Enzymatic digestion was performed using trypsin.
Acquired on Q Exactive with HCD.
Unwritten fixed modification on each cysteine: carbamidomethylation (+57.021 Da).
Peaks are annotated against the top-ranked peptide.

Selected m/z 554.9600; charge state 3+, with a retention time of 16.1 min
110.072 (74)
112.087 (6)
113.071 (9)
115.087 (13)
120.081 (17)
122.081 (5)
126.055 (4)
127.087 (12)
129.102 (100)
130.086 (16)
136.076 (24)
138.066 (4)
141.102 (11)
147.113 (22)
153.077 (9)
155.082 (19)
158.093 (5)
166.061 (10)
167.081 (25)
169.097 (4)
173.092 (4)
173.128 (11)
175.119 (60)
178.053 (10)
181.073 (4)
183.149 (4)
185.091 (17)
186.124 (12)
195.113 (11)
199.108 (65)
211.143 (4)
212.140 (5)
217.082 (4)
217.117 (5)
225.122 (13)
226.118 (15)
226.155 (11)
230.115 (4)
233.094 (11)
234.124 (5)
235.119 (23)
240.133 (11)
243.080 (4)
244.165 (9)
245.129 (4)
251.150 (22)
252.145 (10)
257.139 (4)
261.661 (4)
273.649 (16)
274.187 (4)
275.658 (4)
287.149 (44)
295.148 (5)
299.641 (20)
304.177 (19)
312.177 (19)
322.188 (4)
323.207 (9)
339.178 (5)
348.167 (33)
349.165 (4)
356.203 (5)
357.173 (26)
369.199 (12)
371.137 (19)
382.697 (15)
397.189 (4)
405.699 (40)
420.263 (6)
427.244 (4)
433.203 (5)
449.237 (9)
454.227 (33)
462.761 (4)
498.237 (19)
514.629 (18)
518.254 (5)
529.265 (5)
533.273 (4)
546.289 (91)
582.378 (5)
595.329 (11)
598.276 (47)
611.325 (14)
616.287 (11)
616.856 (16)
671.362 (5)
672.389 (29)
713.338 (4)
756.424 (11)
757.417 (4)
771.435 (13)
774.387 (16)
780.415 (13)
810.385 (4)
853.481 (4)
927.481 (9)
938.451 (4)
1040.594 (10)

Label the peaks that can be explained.
110.072 = imm H, 112.087 = imm R-NH3, 158.093 = y_1-NH3, 175.119 = y_1, 225.122 = y_3++, 233.094 = a_2, 243.080 = b_2-H2O, 273.649 = y_4++, 295.148 = y_2-NH3, 299.641 = b_5-H2O++, 312.177 = y_2, 348.167 = b_6-H2O++, 356.203 = int(QAR), 357.173 = b_6++, 371.137 = b_3-H2O, 397.189 = b_7-NH3++, 405.699 = b_7++, 427.244 = y_7++, 449.237 = y_3, 454.227 = b_8++, 529.265 = y_4-NH3, 546.289 = y_4, 598.276 = b_5-H2O, 616.287 = b_5, 713.338 = b_6, 756.424 = y_6, 810.385 = b_7, 853.481 = y_7

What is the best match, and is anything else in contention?
EMQARPPPPIPHHR
P(correct): 99%

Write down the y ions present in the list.
y1, y2, y3, y4, y6 and y7.

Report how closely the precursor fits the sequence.
The expected m/z is 554.9597, making the error +0.5 ppm.

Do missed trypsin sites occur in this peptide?
Zero.

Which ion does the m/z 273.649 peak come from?
m/z 273.649 corresponds to y_4++, i.e. the last 4 residues (PHHR), charge 2+.